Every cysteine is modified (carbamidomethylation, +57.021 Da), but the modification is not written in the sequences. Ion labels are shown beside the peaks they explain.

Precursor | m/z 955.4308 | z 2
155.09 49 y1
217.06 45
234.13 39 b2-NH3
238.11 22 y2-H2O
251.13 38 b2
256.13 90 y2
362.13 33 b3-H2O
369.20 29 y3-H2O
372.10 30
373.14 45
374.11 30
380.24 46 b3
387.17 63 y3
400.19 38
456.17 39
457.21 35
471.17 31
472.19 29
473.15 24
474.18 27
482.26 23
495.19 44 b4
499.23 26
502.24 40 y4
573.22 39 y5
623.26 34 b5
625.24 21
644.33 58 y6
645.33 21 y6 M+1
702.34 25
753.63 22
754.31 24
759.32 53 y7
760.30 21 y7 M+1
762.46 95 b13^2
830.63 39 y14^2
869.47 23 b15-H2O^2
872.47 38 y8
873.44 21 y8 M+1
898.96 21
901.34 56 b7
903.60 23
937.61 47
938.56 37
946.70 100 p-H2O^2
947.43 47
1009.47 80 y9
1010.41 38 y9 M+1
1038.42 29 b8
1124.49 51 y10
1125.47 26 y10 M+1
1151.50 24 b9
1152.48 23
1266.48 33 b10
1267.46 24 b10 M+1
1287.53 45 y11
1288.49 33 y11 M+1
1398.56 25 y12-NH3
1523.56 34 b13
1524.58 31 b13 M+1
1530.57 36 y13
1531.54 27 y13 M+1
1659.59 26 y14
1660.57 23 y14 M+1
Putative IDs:
#1 NK[Label:13C(6)15N(2)]EDQYDHLDAADMTK[Label:13C(6)15N(2)], 0.99
Mods: a heavy SILAC label on K2 and a heavy SILAC label on K16; Precursor mass error: -1.3 ppm; Precursor neutral mass: 1908.847 Da; Stretches of unproven order: N1-K2

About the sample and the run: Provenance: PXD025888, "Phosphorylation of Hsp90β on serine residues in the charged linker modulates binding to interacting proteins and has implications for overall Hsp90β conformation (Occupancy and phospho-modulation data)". The sample derives from Homo sapiens. Acquisition was done on Orbitrap Fusion. Fragment masses are of low resolution, good to about 0.5 m/z.